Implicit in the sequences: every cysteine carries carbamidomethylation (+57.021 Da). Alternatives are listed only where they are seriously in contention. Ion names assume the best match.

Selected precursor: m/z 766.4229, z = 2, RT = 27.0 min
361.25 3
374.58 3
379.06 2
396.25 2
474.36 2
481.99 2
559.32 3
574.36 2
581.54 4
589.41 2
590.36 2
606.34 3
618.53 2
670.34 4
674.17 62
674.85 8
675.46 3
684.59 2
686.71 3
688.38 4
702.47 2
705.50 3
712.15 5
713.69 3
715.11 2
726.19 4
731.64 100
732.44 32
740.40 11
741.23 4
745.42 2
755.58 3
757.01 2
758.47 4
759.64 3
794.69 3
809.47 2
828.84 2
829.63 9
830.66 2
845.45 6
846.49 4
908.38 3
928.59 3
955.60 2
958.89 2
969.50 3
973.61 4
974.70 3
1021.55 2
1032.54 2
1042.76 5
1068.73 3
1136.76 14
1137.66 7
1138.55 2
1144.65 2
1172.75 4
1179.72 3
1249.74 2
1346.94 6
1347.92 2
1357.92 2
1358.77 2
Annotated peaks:
y11^2 674.17
y9 1136.76
y5 674.85
y9 isotope 1137.66
y11 1346.94
y7 845.45
b6-NH3 670.34
y8 973.61
y2 361.25
b5 559.32
b9-NH3 928.59
b12 1357.92
y3 474.36
b12 isotope 1358.77
y11 isotope 1347.92
Leading candidate: GKPLYQGNSILWR [0.99]
PTMs: none
Monoisotopic mass: 1530.8307 Da
Bonds covered: 8 of 12
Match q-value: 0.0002
Stretches of unproven order: G1-K2, P3-L4, G7-N8, S9-I10

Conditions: Sample origin: Eubacterium limosum. Conditions of this sample: strain: ATCC 8486; material: cells; medium: defined medium with 50 mM proline betaine; treatment: growth substrate proline betaine. Digested with trypsin. Spectrometer: Orbitrap Fusion. Expect fragment mass errors of up to 0.5 m/z.